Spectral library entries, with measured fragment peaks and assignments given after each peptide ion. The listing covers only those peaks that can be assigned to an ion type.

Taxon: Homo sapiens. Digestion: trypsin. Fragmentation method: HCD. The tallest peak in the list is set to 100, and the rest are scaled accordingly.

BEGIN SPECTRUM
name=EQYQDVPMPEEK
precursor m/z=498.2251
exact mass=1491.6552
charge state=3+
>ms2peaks
730.343; 61% [y6]
664.254; 13% [b5]
646.246; 16% [b5-H2O]
633.283; 11% [y5]
531.216; 3% [b4-H2O]
502.249; 100% [y4]
421.171; 4% [b3]
420.185; 3% [int(QYQ)]
407.155; 36% [int(YQD)]
403.162; 21% [b3-H2O]
387.187; 6% [y3-H2O]
365.675; 24% [y6²⁺]
358.141; 3% [int(MPE)]
356.143; 18% [int(PEE)]
312.154; 4% [int(DVP)]
292.129; 15% [int(QY)]
276.155; 27% [y2]
258.144; 15% [y2-H2O]
258.107; 12% [b2]
244.092; 13% [int(QD)]
240.098; 16% [b2-H2O]
229.099; 9% [int(PM)]
227.102; 13% [int(PE)]
201.105; 22% [int(PM-CO)]
147.113; 18% [y1]
136.075; 48% [Imm-Y]
130.086; 9% [y1-NH3]
129.102; 20% [y1-H2O]
104.053; 4% [Imm-M]
102.055; 15% [a1]
101.071; 6% [Imm-Q]
END SPECTRUM
ID confidence: near certain, 99%

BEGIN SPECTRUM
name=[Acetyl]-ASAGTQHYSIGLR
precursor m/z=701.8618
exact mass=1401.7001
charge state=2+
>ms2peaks
1131.607; 53% [y10]
1074.585; 10% [y9]
973.515; 26% [y8]
945.413; 9% [b9]
858.368; 8% [b8]
845.464; 100% [y7]
708.407; 85% [y6]
695.315; 25% [b7]
692.854; 46% [p-H2O²⁺]
645.334; 89% [y12²⁺]
636.831; 11% [y12-NH3²⁺]
636.325; 8% [y12-H2O²⁺]
601.819; 33% [y11²⁺]
566.300; 29% [y10²⁺]
545.343; 59% [y5]
537.796; 23% [y9²⁺]
478.264; 9% [y8-H2O²⁺]
458.312; 8% [y4]
430.193; 7% [b5]
423.236; 9% [y7²⁺]
412.185; 12% [b5-H2O]
345.226; 28% [y3]
329.147; 32% [b4]
272.125; 16% [b3]
254.115; 33% [b3-H2O]
201.088; 32% [b2]
183.078; 7% [b2-H2O]
175.120; 16% [y1]
159.078; 5% [int(SA)]
110.072; 4% [Imm-H]
END SPECTRUM
ID confidence: near certain, 99%